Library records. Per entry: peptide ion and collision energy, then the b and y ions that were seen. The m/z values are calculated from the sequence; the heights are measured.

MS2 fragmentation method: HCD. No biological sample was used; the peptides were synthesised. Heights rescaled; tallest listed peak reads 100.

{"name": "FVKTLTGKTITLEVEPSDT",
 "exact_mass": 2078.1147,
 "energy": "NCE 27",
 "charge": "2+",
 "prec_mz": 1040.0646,
 "msms": {"235.092": [3, "y2"],"247.144": [3, "b2"],"322.124": [5, "y3"],"375.239": [2, "b3"],"419.177": [100, "y4"],"476.287": [3, "b4"],"548.220": [12, "y5"],"589.371": [4, "b5"],"647.288": [2, "y6"],"690.419": [4, "b6"],"716.924": [7, "b13++"],"766.458": [7, "b14++"],"776.331": [3, "y7"],"830.980": [13, "b15++"],"875.535": [4, "b8"],"879.506": [4, "b16++"],"889.415": [1, "y8"],"916.996": [2, "y17++"],"923.022": [2, "b17++"],"980.536": [7, "b18++"],"990.463": [2, "y9"],"1089.667": [7, "b10"],"1190.714": [4, "b11"],"1303.798": [11, "b12"],"1389.711": [4, "y13"],"1432.841": [9, "b13"],"1490.758": [2, "y14"],"1531.909": [13, "b14"],"1660.952": [36, "b15"],"1704.890": [2, "y16"]}}

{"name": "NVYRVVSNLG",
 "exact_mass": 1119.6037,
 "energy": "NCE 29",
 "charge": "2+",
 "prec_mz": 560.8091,
 "msms": {"189.123": [20, "y2"],"214.119": [24, "b2"],"303.166": [2, "y3"],"316.679": [2, "b5++"],"366.214": [4, "b6++"],"377.182": [1, "b3"],"390.198": [3, "y4"],"409.730": [3, "b7++"],"466.751": [5, "b8++"],"523.293": [10, "b9++"],"533.283": [5, "b4"],"632.352": [7, "b5"],"731.420": [30, "b6"],"744.436": [4, "y7"],"818.452": [16, "b7"],"907.500": [38, "y8"],"932.495": [100, "b8"]}}

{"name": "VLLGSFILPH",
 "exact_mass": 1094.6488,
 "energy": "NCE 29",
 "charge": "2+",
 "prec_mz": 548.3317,
 "msms": {"156.077": [12, "y1"],"213.160": [97, "b2"],"253.130": [100, "y2"],"326.244": [7, "b3"],"357.203": [3, "y6++"],"366.214": [19, "y3"],"383.265": [3, "b4"],"442.255": [7, "y8++"],"479.298": [11, "y4"],"498.797": [2, "y9++"],"617.366": [2, "b6"],"626.366": [8, "y5"],"713.398": [10, "y6"],"770.420": [40, "y7"],"883.504": [50, "y8"],"996.588": [4, "y9"]}}

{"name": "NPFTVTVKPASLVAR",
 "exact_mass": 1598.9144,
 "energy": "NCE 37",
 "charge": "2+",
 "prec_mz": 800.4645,
 "msms": {"175.119": [26, "y1"],"212.103": [22, "b2"],"359.171": [24, "b3"],"460.219": [9, "b4"],"621.382": [5, "y12++"],"694.917": [7, "y13++"],"713.430": [100, "y7"],"743.443": [6, "y14++"],"841.525": [55, "y8"],"940.594": [35, "y9"],"1041.641": [97, "y10"],"1140.710": [47, "y11"],"1241.758": [43, "y12"],"1388.826": [20, "y13"]}}

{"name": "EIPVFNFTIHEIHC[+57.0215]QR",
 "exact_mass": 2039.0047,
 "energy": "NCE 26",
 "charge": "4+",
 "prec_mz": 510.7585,
 "msms": {"175.119": [1, "y1"],"243.134": [12, "b2"],"300.637": [1, "y4++"],"327.156": [2, "y7+++"],"357.179": [5, "y5++"],"421.701": [2, "y6++"],"447.556": [2, "y10+++"],"463.208": [5, "y3"],"485.570": [3, "y11+++"],"490.230": [22, "y7++"],"534.593": [24, "y12+++"],"546.772": [14, "y8++"],"567.616": [8, "y13+++"],"597.296": [15, "y9++"],"599.967": [100, "y14+++"],"670.830": [15, "y10++"],"713.351": [5, "y5"],"727.852": [18, "y11++"],"801.386": [55, "y12++"],"842.394": [5, "y6"],"850.920": [11, "y13++"],"979.453": [2, "y7"]}}

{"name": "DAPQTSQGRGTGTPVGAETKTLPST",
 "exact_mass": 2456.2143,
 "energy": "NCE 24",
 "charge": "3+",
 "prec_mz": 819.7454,
 "msms": {"120.066": [3, "y1"],"187.071": [6, "b2"],"304.150": [75, "y3"],"412.183": [3, "b4"],"417.234": [3, "y4"],"513.230": [6, "b5"],"578.771": [3, "b12++"],"600.827": [100, "y12++"],"629.295": [31, "b13++"],"646.377": [6, "y6"],"651.351": [6, "y13++"],"677.821": [6, "b14++"],"727.355": [16, "b15++"],"747.425": [9, "y7"],"755.866": [6, "b16++"],"791.384": [6, "b17++"],"865.458": [16, "y18++"],"876.467": [12, "y8"],"929.487": [12, "y19++"],"941.444": [3, "b9"],"947.504": [9, "y9"],"973.003": [25, "y20++"],"1004.526": [44, "y10"],"1021.001": [6, "b21++"],"1023.527": [31, "y21++"],"1077.543": [50, "b22++"],"1087.556": [9, "y22++"],"1099.513": [3, "b11"],"1103.594": [6, "y11"],"1136.082": [16, "y23++"],"1156.534": [3, "b12"],"1200.647": [22, "y12"],"1257.582": [25, "b13"]}}